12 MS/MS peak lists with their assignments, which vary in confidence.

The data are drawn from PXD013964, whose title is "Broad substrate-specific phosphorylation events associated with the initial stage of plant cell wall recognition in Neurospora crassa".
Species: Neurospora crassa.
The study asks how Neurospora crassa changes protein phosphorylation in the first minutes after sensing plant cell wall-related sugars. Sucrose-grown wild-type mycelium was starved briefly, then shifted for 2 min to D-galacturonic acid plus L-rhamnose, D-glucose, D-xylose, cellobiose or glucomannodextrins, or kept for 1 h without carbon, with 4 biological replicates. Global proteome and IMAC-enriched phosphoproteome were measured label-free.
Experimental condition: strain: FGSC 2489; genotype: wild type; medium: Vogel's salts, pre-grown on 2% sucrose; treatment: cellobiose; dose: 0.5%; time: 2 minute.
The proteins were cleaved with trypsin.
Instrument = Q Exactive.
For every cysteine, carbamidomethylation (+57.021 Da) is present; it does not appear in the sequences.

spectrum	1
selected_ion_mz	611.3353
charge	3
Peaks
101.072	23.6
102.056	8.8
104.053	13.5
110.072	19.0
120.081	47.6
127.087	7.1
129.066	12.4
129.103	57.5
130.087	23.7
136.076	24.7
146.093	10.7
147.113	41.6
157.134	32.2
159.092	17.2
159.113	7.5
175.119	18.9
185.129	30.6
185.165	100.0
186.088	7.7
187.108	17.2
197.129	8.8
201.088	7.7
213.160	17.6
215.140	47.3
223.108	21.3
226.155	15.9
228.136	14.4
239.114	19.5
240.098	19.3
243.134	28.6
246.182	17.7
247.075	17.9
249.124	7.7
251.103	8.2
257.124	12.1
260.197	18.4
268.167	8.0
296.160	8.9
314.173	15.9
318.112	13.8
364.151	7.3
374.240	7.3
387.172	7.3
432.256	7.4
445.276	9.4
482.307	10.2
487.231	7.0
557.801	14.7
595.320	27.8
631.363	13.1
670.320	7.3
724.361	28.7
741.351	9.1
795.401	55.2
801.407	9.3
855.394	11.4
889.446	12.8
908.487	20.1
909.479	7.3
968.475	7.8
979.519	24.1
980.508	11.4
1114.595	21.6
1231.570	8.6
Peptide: LVQQFTPKEEWANIK picked at isotope +1
Assignment confidence: 0.98
Ion assignments: {"101.072": "imm. Q", "102.056": "imm. E", "120.081": "imm. F", "129.103": "y_1-H2O", "130.087": "y_1-NH3", "147.113": "y_1", "159.092": "imm. W", "185.165": "a_2", "213.160": "b_2", "260.197": "y_2", "374.240": "y_3", "445.276": "y_4", "557.801": "y_9²⁺", "631.363": "y_5", "670.320": "int PKEEW", "801.407": "y_13-NH3²⁺", "889.446": "y_7", "1114.595": "y_9"}

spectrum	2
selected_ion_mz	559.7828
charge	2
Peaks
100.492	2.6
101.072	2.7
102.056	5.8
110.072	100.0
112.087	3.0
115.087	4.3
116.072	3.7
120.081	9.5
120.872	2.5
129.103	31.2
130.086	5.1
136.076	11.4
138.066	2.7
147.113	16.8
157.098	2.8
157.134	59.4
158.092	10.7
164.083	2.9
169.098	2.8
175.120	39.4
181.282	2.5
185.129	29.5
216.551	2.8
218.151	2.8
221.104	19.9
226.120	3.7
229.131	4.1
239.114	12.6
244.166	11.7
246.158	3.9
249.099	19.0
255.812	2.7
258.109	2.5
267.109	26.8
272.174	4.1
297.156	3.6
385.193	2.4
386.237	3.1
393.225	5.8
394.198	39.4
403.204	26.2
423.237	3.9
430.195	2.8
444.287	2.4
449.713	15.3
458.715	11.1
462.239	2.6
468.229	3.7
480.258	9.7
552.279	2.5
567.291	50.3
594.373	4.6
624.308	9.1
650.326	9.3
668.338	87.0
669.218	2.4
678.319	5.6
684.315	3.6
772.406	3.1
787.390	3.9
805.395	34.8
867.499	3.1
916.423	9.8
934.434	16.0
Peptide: ALEHTSSFAR
Assignment confidence: 0.99
Ion assignments: {"102.056": "imm. E", "110.072": "imm. H", "112.087": "imm. R-NH3", "120.081": "imm. F", "157.134": "a_2", "158.092": "y_1-NH3", "175.120": "y_1", "185.129": "b_2", "221.104": "int HT-H2O", "229.131": "y_2-NH3", "239.114": "int HT", "246.158": "y_2", "249.099": "int EH-H2O", "267.109": "int EH", "393.225": "y_3", "394.198": "y_7-H2O²⁺", "403.204": "y_7²⁺", "458.715": "y_8-H2O²⁺", "480.258": "y_4", "552.279": "b_5", "567.291": "y_5", "650.326": "y_6-H2O", "668.338": "y_6", "787.390": "y_7-H2O", "805.395": "y_7", "916.423": "y_8-H2O", "934.434": "y_8"}

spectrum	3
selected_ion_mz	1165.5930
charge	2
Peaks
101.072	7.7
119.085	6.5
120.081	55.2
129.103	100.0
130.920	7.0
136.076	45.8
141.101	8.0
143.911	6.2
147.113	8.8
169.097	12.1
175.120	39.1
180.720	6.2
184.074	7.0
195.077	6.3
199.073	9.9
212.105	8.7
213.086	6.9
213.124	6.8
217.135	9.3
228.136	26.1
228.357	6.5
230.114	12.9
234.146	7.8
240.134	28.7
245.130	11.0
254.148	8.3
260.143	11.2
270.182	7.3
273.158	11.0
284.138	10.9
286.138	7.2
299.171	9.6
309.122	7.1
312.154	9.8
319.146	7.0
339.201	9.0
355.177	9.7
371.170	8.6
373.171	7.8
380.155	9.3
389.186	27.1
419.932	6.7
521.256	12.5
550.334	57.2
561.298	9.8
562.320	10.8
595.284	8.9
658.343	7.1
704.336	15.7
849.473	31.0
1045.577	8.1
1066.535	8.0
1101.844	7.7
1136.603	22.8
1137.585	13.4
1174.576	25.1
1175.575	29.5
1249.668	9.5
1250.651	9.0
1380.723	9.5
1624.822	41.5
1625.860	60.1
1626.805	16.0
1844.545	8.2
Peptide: MKESLDPFMLATDLADYLVR picked at isotope +2
Assignment confidence: 0.90
Ion assignments: {"120.081": "imm. F", "136.076": "imm. Y", "175.120": "y_1", "260.143": "b_2", "371.170": "b_3-H2O", "389.186": "b_3", "550.334": "y_4", "704.336": "b_6", "849.473": "y_7", "1136.603": "y_10", "1174.576": "b_10-H2O", "1175.575": "b_10-H2O 13C", "1249.668": "y_11", "1380.723": "y_12", "1624.822": "y_14"}

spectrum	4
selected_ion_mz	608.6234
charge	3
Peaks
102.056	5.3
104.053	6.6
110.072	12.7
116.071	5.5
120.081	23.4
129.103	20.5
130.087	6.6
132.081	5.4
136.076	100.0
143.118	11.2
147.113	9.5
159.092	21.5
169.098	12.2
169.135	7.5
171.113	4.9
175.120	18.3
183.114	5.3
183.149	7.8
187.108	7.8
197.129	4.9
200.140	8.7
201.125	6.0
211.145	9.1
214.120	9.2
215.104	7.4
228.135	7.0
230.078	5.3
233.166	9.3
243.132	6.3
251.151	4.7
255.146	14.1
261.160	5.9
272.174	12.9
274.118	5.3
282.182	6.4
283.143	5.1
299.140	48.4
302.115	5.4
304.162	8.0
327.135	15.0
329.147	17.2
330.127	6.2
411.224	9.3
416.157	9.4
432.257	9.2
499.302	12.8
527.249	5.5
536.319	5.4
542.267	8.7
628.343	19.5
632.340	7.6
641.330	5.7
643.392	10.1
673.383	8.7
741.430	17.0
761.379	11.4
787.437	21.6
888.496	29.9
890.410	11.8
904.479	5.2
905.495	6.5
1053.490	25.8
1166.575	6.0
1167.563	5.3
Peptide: AGLNDWIYEEAEKER picked at isotope +1
Assignment confidence: 0.80
Lower-ranked matches: AGLN(deam)DWIYEEAEKER, 0.15
Either deamidation, or the instrument picked a heavier isotope.
Ion assignments for the first candidate: {"102.056": "imm. E", "136.076": "imm. Y", "159.092": "imm. W", "175.120": "y_1", "304.162": "y_2", "416.157": "int NDW", "432.257": "y_3", "527.249": "y_8²⁺", "632.340": "y_5", "761.379": "y_6", "1053.490": "y_8", "1166.575": "y_9"}

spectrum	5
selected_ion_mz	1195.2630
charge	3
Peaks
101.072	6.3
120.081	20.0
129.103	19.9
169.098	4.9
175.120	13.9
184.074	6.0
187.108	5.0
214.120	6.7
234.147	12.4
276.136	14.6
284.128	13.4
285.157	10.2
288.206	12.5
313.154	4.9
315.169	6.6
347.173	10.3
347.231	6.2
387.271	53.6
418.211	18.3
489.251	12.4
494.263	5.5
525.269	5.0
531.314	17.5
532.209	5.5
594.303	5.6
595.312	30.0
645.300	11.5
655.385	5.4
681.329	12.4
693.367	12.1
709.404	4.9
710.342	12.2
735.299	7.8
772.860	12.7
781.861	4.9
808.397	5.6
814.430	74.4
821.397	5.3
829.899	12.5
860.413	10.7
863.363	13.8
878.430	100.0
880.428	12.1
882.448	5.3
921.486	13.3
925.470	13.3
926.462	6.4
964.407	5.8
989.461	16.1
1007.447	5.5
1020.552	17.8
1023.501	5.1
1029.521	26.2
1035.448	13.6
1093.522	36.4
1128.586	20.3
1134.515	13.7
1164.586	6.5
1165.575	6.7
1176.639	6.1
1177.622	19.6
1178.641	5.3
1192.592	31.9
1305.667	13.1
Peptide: KDMSDSAQTAVNLGSGLIAGFAAAIVSQPADTM(ox)LSK picked at isotope +2
Assignment confidence: 0.85
Ion assignments: {"101.072": "imm. Q", "120.081": "imm. F", "129.103": "y_1-H2O", "169.098": "int PA", "187.108": "int VS", "214.120": "int VN", "234.147": "y_2", "276.136": "int AGF", "285.157": "int AVN", "313.154": "int SQP", "315.169": "int VSQ", "347.173": "a_3", "347.231": "y_3", "494.263": "y_4", "531.314": "y_5-CH4SO", "532.209": "int PADTM(ox)", "595.312": "y_5", "681.329": "b_13²⁺", "710.342": "y_6", "735.299": "b_7", "772.860": "b_16-H2O²⁺", "781.861": "b_16²⁺", "814.430": "y_8-CH4SO", "829.899": "b_17-NH3²⁺", "860.413": "y_8-H2O", "863.363": "b_8", "878.430": "y_8", "964.407": "b_9", "989.461": "y_9-NH3", "1007.447": "a_10", "1023.501": "b_21-H2O²⁺", "1029.521": "y_10-CH4SO", "1035.448": "b_10", "1093.522": "y_10", "1128.586": "y_11-CH4SO", "1134.515": "b_11", "1192.592": "y_11", "1305.667": "y_12"}

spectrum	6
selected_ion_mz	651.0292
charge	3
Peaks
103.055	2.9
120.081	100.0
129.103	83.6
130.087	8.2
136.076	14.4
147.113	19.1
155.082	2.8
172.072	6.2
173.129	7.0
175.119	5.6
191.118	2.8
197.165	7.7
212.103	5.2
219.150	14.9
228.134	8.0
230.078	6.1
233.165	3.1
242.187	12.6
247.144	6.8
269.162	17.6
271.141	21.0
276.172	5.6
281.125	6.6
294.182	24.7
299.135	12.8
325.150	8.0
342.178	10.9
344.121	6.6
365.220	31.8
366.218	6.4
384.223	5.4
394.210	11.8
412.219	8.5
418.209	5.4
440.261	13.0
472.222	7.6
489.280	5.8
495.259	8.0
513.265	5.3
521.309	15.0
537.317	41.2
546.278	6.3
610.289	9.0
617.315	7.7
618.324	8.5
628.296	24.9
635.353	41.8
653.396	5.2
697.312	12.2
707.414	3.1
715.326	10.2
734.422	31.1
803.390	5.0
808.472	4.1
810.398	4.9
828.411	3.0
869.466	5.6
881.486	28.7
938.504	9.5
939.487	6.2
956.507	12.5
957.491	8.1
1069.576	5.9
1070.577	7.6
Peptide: KIPGGSLTDSLFVNGVAFK picked at isotope +1
Assignment confidence: 0.99
Ion assignments: {"120.081": "imm. F", "129.103": "y_1-H2O", "130.087": "y_1-NH3", "147.113": "y_1", "155.082": "int PG", "172.072": "int NG", "212.103": "int PGG", "219.150": "int FV-CO", "228.134": "int GVA", "242.187": "b_2", "247.144": "int FV", "271.141": "int VNG", "276.172": "y_2-H2O", "294.182": "y_2", "299.135": "int PGGS", "342.178": "int NGVA", "365.220": "y_3", "412.219": "int PGGSL", "418.209": "int FVNG", "489.280": "y_9-NH3²⁺", "513.265": "int PGGSLT", "521.309": "y_5", "618.324": "y_6-NH3", "635.353": "y_6", "653.396": "b_7", "734.422": "y_7", "869.466": "b_9", "881.486": "y_8", "938.504": "b_10-H2O", "939.487": "b_10-NH3", "956.507": "b_10"}

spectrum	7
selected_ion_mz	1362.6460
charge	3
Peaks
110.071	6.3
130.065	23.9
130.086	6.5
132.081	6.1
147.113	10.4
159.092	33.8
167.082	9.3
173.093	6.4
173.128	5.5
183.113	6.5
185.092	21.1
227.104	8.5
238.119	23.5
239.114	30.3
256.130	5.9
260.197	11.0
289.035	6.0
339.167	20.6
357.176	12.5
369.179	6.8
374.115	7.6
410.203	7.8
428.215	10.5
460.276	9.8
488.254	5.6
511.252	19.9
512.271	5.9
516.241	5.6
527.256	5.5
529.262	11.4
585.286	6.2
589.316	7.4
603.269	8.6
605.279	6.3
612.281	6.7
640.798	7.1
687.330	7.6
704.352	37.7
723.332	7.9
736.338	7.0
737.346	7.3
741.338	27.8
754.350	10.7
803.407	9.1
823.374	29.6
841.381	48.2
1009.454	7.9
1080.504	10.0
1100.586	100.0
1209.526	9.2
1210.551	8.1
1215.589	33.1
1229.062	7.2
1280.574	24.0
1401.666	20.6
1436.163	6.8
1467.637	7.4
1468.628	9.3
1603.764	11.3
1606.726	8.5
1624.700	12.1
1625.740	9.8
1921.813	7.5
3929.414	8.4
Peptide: HTPEFAASPAAEAWSAPSATATETVTTWDPSLVDEEALK picked at isotope +1
Assignment confidence: 0.90
Ion assignments: {"110.071": "imm. H", "130.086": "y_1-NH3", "147.113": "y_1", "159.092": "imm. W", "167.082": "int SP-H2O", "173.093": "int AT", "185.092": "int SP", "227.104": "int PE", "238.119": "int ASP-H2O", "239.114": "b_2", "256.130": "int ASP", "260.197": "y_2", "357.176": "int PSAT", "369.179": "int PAAE", "428.215": "int PSATA", "460.276": "y_4", "512.271": "int PSLVD", "516.241": "int PEFAA", "529.262": "int PSATAT", "589.316": "y_5", "605.279": "b_12²⁺", "612.281": "b_5", "640.798": "b_13²⁺", "687.330": "y_6-NH3", "704.352": "y_6", "736.338": "b_7-H2O", "737.346": "b_7-H2O 13C", "754.350": "b_7", "803.407": "y_7", "823.374": "b_8-H2O", "841.381": "b_8", "1009.454": "b_10", "1080.504": "b_11", "1100.586": "y_10", "1215.589": "y_11", "1280.574": "b_13", "1401.666": "y_12", "1603.764": "y_14", "1606.726": "b_16-H2O"}

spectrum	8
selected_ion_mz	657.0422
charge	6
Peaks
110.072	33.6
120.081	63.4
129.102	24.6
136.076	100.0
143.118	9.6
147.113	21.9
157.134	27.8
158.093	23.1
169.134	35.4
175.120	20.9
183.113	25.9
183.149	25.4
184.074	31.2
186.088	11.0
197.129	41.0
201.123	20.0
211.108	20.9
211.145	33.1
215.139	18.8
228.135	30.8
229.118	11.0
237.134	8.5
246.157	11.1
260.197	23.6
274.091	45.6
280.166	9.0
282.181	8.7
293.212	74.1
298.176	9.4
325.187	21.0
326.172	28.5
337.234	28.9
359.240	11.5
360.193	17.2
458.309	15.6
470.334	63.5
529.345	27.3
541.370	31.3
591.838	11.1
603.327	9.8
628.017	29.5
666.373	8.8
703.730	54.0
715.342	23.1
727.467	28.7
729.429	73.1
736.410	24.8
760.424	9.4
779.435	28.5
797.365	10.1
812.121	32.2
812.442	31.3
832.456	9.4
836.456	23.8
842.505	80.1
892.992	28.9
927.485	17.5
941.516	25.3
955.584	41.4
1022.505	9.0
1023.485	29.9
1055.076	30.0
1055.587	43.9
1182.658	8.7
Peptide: LNPSRPLIPGHPPASHLPLNPVEYLTVAIDSVAPLIK picked at isotope +1
Assignment confidence: 0.65
Lower-ranked matches: LNPSRPLIPGHPPASHLPLN(deam)PVEYLTVAIDSVAPLIK, 0.20
Either deamidation, or the instrument picked a heavier isotope.
Ion assignments for the first candidate: {"110.072": "imm. H", "129.102": "y_1-H2O", "136.076": "imm. Y", "147.113": "y_1", "169.134": "int PV-CO", "183.113": "int TV-H2O", "183.149": "int PL-CO", "197.129": "int PV", "201.123": "int TV", "211.108": "b_2-NH3", "211.145": "int PL", "215.139": "int LT", "228.135": "b_2", "229.118": "int VE", "260.197": "y_2", "282.181": "int APL", "325.187": "b_3", "326.172": "int PVE", "470.334": "y_4", "541.370": "y_5", "591.838": "b_11²⁺", "603.327": "int PPASHL", "628.017": "b_18³⁺", "703.730": "b_20³⁺", "727.467": "y_7", "812.121": "b_23³⁺", "836.456": "b_16²⁺", "842.505": "y_8", "892.992": "b_17²⁺", "941.516": "b_18²⁺", "955.584": "y_9", "1055.076": "b_20²⁺", "1055.587": "b_20²⁺ 13C", "1182.658": "b_11"}

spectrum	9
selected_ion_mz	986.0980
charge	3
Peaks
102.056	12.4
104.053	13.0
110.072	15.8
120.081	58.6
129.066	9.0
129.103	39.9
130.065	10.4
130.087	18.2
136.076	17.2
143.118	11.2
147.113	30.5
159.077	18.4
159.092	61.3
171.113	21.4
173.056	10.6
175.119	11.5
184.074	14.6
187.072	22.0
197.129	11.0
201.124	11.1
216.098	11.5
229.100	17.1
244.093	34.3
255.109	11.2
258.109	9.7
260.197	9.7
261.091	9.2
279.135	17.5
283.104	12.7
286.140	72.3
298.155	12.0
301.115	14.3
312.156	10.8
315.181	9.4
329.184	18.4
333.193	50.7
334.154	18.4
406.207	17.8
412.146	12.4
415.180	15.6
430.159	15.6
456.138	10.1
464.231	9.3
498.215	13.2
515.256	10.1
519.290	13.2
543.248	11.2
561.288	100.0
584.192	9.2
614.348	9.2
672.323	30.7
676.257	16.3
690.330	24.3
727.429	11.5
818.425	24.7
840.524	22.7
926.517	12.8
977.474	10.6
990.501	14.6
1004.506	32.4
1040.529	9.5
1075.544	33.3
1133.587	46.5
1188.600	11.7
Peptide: IGDAGEGDDGAGTMEEDFLAWKEPMWK picked at isotope +1
Assignment confidence: 0.90
Ion assignments: {"102.056": "imm. E", "104.053": "imm. M", "120.081": "imm. F", "129.066": "int AG", "129.103": "y_1-H2O", "130.087": "y_1-NH3", "143.118": "a_2", "147.113": "y_1", "159.077": "int GT", "159.092": "imm. W", "171.113": "b_2", "173.056": "int GD", "187.072": "int DA", "229.100": "int PM", "244.093": "int GDA", "258.109": "int AGE", "261.091": "int ME", "286.140": "b_3", "301.115": "int GDAG", "315.181": "y_2-H2O", "333.193": "y_2", "415.180": "int PMW", "464.231": "y_3", "543.248": "b_6", "561.288": "y_4", "672.323": "y_5-H2O", "690.330": "y_5", "818.425": "y_6", "1004.506": "y_7", "1075.544": "y_8"}

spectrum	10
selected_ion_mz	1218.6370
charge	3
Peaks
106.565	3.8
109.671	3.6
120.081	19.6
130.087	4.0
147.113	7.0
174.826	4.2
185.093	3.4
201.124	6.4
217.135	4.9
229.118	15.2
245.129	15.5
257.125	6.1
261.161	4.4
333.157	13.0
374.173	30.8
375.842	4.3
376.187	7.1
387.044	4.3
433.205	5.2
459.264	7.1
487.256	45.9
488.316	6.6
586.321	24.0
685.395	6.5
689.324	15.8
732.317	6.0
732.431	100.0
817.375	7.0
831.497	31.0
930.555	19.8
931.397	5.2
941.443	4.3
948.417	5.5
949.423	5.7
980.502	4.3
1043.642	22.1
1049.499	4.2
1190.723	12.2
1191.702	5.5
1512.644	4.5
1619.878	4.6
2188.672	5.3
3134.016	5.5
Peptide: DLFGQQQMTQGLSVLTGASAGATEAFIVVPFELVK picked at isotope +1
Assignment confidence: 0.85
Ion assignments: {"120.081": "imm. F", "130.087": "y_1-NH3", "147.113": "y_1", "201.124": "a_2", "217.135": "int PF-CO", "229.118": "b_2", "245.129": "int PF", "257.125": "int QQ", "261.161": "int LF", "333.157": "int FGQ", "374.173": "int PFE", "376.187": "b_3", "433.205": "b_4", "487.256": "int PFEL", "488.316": "y_4", "586.321": "int PFELV", "689.324": "b_6", "732.431": "y_6", "817.375": "b_7", "831.497": "y_7", "930.555": "y_8", "931.397": "b_8-NH3", "948.417": "b_8", "949.423": "b_8 13C", "1043.642": "y_9", "1190.723": "y_10", "1619.878": "y_15"}

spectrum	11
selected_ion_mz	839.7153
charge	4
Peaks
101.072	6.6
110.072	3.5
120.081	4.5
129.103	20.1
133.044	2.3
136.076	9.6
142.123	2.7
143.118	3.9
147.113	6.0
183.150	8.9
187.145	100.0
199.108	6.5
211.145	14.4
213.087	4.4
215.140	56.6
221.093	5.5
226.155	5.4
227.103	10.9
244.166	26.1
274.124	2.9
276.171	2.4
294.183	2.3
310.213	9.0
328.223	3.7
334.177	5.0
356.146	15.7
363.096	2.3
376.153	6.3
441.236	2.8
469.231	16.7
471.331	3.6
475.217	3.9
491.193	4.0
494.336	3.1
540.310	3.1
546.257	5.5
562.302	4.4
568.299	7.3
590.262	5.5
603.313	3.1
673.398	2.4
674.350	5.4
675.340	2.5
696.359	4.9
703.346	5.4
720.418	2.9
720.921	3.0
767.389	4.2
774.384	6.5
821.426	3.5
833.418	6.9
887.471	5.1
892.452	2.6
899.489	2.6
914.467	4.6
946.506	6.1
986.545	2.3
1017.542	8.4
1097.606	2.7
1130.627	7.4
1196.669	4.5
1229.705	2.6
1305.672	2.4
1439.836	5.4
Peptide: TILPEELVQAFKPDYVAPLVLALCSDKVPK picked at isotope +2
Assignment confidence: 0.80
Lower-ranked matches: TILPEELVQ(deam)AFKPDYVAPLVLALCSDKVPK picked at isotope +1, 0.10
Either deamidation, or the instrument picked a heavier isotope.
Ion assignments for the first candidate: {"101.072": "imm. Q", "120.081": "imm. F", "129.103": "y_1-H2O", "133.044": "imm. C(cam)", "136.076": "imm. Y", "147.113": "y_1", "183.150": "int LP-CO", "187.145": "a_2", "199.108": "int PE-CO", "211.145": "int LP", "213.087": "int PD", "215.140": "b_2", "226.155": "y_2-H2O", "227.103": "int PE", "244.166": "y_2", "274.124": "int LC", "276.171": "int FK", "310.213": "b_3-H2O", "328.223": "b_3", "334.177": "int YVA", "356.146": "int PEE", "363.096": "int CSD", "376.153": "int PDY", "469.231": "int LPEE", "471.331": "y_4", "475.217": "int PDYV", "491.193": "int CSDK", "494.336": "int PLVLA", "546.257": "int PDYVA", "568.299": "int PEELV", "673.398": "y_6", "696.359": "int PEELVQ", "720.418": "y_13²⁺", "720.921": "y_13²⁺ 13C", "833.418": "y_7", "946.506": "y_8", "1017.542": "y_9", "1130.627": "y_10", "1229.705": "y_11", "1439.836": "y_13"}

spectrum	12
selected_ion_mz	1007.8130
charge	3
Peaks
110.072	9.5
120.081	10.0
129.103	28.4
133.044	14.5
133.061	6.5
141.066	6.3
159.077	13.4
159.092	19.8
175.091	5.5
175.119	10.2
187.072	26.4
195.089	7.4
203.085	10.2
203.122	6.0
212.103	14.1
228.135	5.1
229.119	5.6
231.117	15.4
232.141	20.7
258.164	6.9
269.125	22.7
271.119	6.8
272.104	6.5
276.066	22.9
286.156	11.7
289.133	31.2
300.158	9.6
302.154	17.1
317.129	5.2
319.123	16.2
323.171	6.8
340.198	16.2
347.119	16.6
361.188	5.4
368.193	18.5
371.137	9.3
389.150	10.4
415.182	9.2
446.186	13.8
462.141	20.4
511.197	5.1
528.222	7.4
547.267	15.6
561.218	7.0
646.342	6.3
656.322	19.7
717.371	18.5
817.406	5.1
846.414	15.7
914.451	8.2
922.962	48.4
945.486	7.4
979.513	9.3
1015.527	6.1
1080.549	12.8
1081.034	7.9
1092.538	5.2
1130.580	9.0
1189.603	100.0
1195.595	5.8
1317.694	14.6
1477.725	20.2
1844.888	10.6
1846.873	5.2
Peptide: GEIDCWVMALPNGVCKPFVEAVWEGR picked at isotope +2
Assignment confidence: 0.98
Ion assignments: {"120.081": "imm. F", "133.044": "imm. C(cam)", "159.077": "a_2", "159.092": "imm. W", "175.091": "int MA-CO", "175.119": "y_1", "187.072": "b_2", "203.085": "int MA", "203.122": "int VM-CO", "212.103": "int PN", "229.119": "int ID", "231.117": "int VM", "232.141": "y_2", "269.125": "int PNG", "276.066": "int DC", "286.156": "int WV", "289.133": "int CK", "300.158": "b_3", "302.154": "int VMA", "317.129": "int GVC", "319.123": "int CW-CO", "347.119": "int CW", "361.188": "y_3", "368.193": "int PNGV", "389.150": "int IDC", "415.182": "b_4", "446.186": "int CWV", "528.222": "int PNGVC", "547.267": "y_4", "561.218": "int DCWV", "646.342": "y_5", "656.322": "int PNGVCK", "717.371": "y_6", "817.406": "y_14²⁺", "846.414": "y_7", "914.451": "y_16-NH3²⁺", "922.962": "y_16²⁺", "945.486": "y_8", "979.513": "y_17²⁺", "1080.549": "y_19²⁺", "1092.538": "y_9", "1189.603": "y_10", "1317.694": "y_11", "1477.725": "y_12", "1844.888": "y_16"}